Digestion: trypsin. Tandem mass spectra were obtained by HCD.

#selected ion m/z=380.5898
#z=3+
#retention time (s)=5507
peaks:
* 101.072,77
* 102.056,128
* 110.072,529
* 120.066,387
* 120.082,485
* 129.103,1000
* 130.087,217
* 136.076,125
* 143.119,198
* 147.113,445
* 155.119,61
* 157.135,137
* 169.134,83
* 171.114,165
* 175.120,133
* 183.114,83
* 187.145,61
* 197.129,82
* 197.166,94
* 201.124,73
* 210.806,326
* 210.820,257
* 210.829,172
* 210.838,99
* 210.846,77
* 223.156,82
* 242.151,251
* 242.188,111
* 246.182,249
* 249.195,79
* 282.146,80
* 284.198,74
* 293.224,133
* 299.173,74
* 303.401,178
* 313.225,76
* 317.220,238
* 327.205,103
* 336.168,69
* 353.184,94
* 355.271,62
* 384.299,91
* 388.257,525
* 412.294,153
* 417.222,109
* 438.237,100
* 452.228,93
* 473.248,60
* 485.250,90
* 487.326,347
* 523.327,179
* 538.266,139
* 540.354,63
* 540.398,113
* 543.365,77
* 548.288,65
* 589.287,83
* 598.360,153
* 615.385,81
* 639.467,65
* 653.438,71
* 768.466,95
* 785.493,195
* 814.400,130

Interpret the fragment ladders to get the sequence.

With a charge of 3+, the precursor at m/z 380.5898 amounts to 1138.748 Da as a neutral molecule.

From the C-terminus, the y series, with water plus one proton (19.018) as its origin:
y1 147.113: +128.095 = K
y2 246.182: +99.069 = V
y3 317.220: +71.038 = A
y4 388.257: +71.037 = A
y5 487.326: +99.069 = V
y6 615.385: +128.059 = Q
y8 785.493: +170.108 = a gap that could be A + V, or G + L/I
From the final y ion to the whole peptide (MH+): 354.26 = a stretch of undetermined residues

Start at 1.007 (a proton) and follow the b series from the N-terminus:
b2 242.188: +241.181 = a gap that could be K + L/I
b3 355.271: +113.083 = L/I
b4 412.294: +57.023 = G
b6 653.438: +241.144 = a gap that could be L/I + Q

Given the precursor mass, the b ion at 412.294 and the y ion at 615.385 break bonds that are 113.08 apart: L/I

Partial sequence: <gap 241.181>LGLQVAAVK. L = Leu or Ile.

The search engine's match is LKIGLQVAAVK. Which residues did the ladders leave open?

LK weighs 241.179, for the gap of 241.181.
The whole peptide comes to 1138.744 Da, against 1138.748 measured.

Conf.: 0.99
Fragment ions:
imm. Q	101.072
y1-H2O	129.103
y1-NH3	130.087
y1	147.113
b3-H2O²⁺	169.134
internal VAA	242.151
b2	242.188
y2	246.182
internal IGL	284.198
internal GLQ	299.173
y3	317.220
b3	355.271
a4	384.299
y4	388.257
b4	412.294
y5	487.326
y6-NH3	598.360
y6	615.385
b6	653.438
y8-NH3	768.466
y8	785.493